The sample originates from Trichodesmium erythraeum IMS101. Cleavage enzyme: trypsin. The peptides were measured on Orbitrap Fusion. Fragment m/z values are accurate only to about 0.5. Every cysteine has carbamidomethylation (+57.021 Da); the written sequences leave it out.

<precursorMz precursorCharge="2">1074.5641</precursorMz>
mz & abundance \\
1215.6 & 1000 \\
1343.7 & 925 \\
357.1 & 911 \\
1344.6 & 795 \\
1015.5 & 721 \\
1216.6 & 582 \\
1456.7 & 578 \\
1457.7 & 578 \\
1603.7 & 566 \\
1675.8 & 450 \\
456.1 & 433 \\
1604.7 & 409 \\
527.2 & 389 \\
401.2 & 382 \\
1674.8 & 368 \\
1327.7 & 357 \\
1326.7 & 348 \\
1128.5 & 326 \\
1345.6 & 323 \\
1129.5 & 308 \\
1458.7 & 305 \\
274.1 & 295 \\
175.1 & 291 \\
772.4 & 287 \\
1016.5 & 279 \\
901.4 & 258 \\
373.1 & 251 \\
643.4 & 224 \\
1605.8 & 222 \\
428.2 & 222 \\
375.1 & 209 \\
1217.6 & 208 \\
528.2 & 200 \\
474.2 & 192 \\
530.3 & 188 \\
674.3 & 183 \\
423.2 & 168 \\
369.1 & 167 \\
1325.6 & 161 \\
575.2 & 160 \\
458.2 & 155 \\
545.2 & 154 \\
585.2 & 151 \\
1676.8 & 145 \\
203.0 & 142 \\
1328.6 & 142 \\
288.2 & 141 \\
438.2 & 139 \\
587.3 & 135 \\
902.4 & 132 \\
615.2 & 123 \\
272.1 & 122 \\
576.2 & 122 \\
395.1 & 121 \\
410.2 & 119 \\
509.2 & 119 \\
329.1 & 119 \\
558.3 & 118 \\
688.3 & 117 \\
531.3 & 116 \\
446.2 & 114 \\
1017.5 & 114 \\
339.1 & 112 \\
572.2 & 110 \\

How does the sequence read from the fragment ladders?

Precursor m/z 1074.5641, charge 2+, neutral mass 2147.114 Da.

y series (read from the C-terminus; start 19.018, water plus a proton):
y1 175.1: +156.1 = R
y2 288.2: +113.1 = L/I
y3 401.2: +113.0 = L/I
y4 530.3: +129.1 = E
y5 643.4: +113.1 = L/I
y6 772.4: +129.0 = E
y7 901.4: +129.0 = E
y8 1015.5: +114.1 = N
y9 1128.5: +113.0 = L/I
y10 1215.6: +87.1 = S
y11 1343.7: +128.1 = K/Q
y12 1456.7: +113.0 = L/I
y13 1603.7: +147.0 = F
y14 1674.8: +71.1 = A
How far from the last y ion to MH+? 473.3 = a gap that this step does not resolve

For the b series, read from the N-terminus and start from a proton (1.007):
b2 203.0: +202.0 = a mass that would fit A + M, or D + S, or T + T
b3 274.1: +71.1 = A
b4 375.1: +101.0 = T
b5 474.2: +99.1 = V
b6 545.2: +71.0 = A

From these steps alone: <202.0>ATVAFL(K/Q)SLNEELELLR. L = Leu or Ile.

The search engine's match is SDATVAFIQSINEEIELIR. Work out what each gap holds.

SD weighs 202.059, for the gap of 202.0.
Calculated mass 2147.111 Da; observed 2147.114 Da.

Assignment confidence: confident, 99%
What each peak is: 175.1 y_1 | 288.2 y_2 | 401.2 y_3 | 530.3 y_4 | 643.4 y_5 | 772.4 y_6 | 901.4 y_7 | 1015.5 y_8 | 1128.5 y_9 | 1215.6 y_10 | 1343.7 y_11 | 1456.7 y_12 | 1603.7 y_13 | 1674.8 y_14 | 203.0 b_2 | 274.1 b_3 | 375.1 b_4 | 474.2 b_5 | 545.2 b_6 | 1325.6 y_11-H2O | 357.1 b_4-H2O | 456.1 b_5-H2O | 527.2 b_6-H2O | 674.3 b_7-H2O | 446.2 a_5 | 902.4 y_7 M+1 | 1016.5 y_8 M+1 | 1216.6 y_10 M+1 | 1344.6 y_11 M+1 | 1457.7 y_12 M+1 | 1604.7 y_13 M+1 | 1675.8 y_14 M+1